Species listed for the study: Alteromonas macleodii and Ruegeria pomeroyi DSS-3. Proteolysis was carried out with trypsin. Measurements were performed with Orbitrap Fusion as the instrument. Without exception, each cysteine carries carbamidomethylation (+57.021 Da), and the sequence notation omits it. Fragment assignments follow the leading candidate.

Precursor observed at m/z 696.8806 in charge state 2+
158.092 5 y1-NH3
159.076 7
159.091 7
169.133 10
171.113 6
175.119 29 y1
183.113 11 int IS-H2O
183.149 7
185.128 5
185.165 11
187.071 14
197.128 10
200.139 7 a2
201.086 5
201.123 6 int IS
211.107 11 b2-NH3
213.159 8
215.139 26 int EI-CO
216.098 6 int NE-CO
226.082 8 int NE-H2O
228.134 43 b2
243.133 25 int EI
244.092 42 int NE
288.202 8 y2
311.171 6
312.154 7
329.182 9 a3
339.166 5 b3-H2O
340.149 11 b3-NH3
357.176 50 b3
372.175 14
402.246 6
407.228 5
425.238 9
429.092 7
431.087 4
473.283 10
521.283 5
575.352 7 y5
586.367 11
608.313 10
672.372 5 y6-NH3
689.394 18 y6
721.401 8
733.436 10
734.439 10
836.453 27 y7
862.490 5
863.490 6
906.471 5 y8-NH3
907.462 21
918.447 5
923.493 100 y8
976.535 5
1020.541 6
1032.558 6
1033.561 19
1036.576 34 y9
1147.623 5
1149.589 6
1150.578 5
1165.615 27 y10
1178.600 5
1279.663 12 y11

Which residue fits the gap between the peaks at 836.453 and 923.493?
They sit 87.040 apart, and that matches serine (S) (residue mass 87.032).

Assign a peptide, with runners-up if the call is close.
INEISFNSSLLR [99%]

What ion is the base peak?
You are looking at y8 at m/z 923.493, which corresponds to the last 8 residues (SFNSSLLR), charge 1+.

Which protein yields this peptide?
Phospholipase, patatin-like family (SPO2064, Q5LRR1, Ruegeria pomeroyi), residues 245 to 256.